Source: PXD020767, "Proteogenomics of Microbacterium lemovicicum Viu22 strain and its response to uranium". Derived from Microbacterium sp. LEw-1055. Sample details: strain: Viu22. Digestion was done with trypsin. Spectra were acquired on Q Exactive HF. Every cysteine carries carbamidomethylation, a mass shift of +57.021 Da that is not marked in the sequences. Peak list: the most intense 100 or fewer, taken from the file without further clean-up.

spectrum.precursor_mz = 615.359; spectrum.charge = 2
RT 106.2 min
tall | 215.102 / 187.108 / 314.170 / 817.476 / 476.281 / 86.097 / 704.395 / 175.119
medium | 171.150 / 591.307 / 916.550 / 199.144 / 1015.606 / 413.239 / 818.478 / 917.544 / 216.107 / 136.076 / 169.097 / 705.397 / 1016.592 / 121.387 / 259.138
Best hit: DVVVLLDSITR
Confidence in the match: confident
Formula: C54H96N14O18 | Theoretical neutral mass: 1228.7027 Da | Matched intensity: 95% | Bonds covered: 7 of 10 | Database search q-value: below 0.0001 | Neutral mass: 1228.703 Da
Ions assigned:
L/I immonium: 86.097
int VV-CO: 171.150
y1: 175.119
a2: 187.108
int VV: 199.144
b2: 215.102
b2 13C: 216.107
y2-NH3: 259.138
b3: 314.170
b4: 413.239
y4: 476.281
y5: 591.307
y6: 704.395
y6 13C: 705.397
y7: 817.476
y7 13C: 818.478
y8: 916.550
y9: 1015.606